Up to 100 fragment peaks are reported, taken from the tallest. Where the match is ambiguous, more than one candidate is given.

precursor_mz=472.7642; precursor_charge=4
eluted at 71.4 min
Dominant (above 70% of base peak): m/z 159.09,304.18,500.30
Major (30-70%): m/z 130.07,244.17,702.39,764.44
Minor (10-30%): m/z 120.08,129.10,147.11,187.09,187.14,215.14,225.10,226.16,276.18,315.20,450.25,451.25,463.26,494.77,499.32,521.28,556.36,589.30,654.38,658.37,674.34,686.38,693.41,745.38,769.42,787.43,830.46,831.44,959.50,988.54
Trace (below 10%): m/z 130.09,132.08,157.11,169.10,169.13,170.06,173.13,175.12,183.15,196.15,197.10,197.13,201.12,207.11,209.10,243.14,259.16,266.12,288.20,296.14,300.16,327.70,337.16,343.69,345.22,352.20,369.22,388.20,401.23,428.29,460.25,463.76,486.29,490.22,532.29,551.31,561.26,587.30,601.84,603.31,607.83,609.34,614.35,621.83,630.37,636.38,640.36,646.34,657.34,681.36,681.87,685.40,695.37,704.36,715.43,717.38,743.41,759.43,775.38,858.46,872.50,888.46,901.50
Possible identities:
- RFPVWTISHAGHALAPK - very high
Elemental formula: C89H134N26O20 | Mass error: +0.5 ppm | Bonds covered: 15 of 16 | Protein match: Lipid droplet-associated hydrolase (LDAH, Q9H6V9) | Stretches of unproven order: R1-F2
Explained peaks: 500.30 is b_4, 159.09 is imm W, 304.18 is b_2, 244.17 is y_2, 764.44 is y_8, 686.38 is b_5, 120.08 is imm F, 494.77 is y_10(2+), 451.25 is y_9(2+), 187.14 is internal TI-CO, 129.10 is y_1-H2O, 226.16 is y_2-H2O, 147.11 is y_1, 693.41 is y_7, 225.10 is internal SH, 315.20 is y_3, 787.43 is b_6, 769.42 is b_6-H2O, 988.54 is y_10, 215.14 is internal TI, 499.32 is y_5, 276.18 is a_2, 901.50 is y_9, 201.12 is internal IS, 601.84 is y_12(2+), 130.09 is y_1-NH3, 266.12 is internal HAG, 401.23 is b_3, 759.43 is a_6, 695.37 is b_12(2+), 428.29 is y_4, 296.14 is internal SHA, 551.31 is y_11(2+), 337.16 is internal AGHA, 169.10 is internal AP, 197.13 is internal PV, 197.10 is internal SH-CO, 209.10 is internal HA, 169.13 is internal PV-CO, 636.38 is y_6, 173.13 is internal IS-CO, 343.69 is b_5(2+)

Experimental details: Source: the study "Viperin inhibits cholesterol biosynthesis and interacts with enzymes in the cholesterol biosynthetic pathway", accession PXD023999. The biological material was derived from Homo sapiens. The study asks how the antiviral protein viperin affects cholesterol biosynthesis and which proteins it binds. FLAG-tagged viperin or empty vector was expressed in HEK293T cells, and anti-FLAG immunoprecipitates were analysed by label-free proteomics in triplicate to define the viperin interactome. The sample: strain: HEK293T; material: cells; genotype: 3x-FLAG-viperin overexpression; treatment: anti-FLAG pull-down; extract: anti-FLAG immunoprecipitation. enzyme=trypsin. Note that the data were acquired on Orbitrap Fusion with HCD fragmentation.